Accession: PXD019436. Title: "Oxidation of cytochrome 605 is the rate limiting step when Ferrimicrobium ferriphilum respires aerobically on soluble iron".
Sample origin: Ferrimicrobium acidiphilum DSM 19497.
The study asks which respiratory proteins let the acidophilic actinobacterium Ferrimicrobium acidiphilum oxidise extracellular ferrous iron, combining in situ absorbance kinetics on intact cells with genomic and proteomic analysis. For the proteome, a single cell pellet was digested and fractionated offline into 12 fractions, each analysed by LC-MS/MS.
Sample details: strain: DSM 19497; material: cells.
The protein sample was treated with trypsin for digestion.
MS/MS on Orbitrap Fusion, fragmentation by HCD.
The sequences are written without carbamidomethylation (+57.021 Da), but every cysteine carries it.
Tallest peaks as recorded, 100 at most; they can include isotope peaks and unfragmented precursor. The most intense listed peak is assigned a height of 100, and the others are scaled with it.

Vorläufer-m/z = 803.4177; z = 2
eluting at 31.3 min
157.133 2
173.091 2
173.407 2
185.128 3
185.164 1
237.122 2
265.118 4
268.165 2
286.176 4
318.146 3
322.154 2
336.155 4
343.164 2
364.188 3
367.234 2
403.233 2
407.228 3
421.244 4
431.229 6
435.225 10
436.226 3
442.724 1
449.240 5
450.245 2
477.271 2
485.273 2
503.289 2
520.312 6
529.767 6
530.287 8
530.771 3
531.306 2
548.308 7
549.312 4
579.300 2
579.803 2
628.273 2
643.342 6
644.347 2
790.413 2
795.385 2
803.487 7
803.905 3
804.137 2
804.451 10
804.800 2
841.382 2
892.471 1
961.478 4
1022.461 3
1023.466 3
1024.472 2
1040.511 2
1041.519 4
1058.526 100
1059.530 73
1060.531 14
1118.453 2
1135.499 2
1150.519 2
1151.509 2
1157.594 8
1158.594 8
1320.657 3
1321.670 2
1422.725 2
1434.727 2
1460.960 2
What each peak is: 643.34 -> y6; 790.41 -> y7; 961.48 -> y9; 1058.53 -> y10; 529.77 -> y10^2+; 1157.59 -> y11; 579.30 -> y11^2+; 1320.66 -> y12; 185.13 -> b2; 286.18 -> b3; 449.24 -> b4; 548.31 -> b5; 1040.51 -> y10-H2O; 268.17 -> b3-H2O; 431.23 -> b4-H2O; 157.13 -> a2; 421.24 -> a4; 520.31 -> a5; 173.09 -> AT internal; 237.12 -> TY-CO internal; 265.12 -> TY internal; 318.15 -> ATY-H2O internal; 336.16 -> ATY internal; 364.19 -> TYV internal; 435.23 -> ATYV internal; 628.27 -> PGNFPD internal; 436.23 -> ATYV internal iso1; 450.25 -> b4 iso1; 549.31 -> b5 iso1; 579.80 -> y11^2+ iso1; 644.35 -> y6 iso1; 1059.53 -> y10 iso1; 1060.53 -> y10 iso2; 1158.59 -> y11 iso1; 1321.67 -> y12 iso1
Interpretation: IATYVPGNFPDNVAK
P(correct): 0.99
Modified residues: none
Formula: C74H112N18O22
Calculated mass: 1604.8199 Da
Share of listed intensity explained: 78%
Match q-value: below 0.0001
Taxon: Ferrimicrobium acidiphilum
Specificity: one end was not made by the enzyme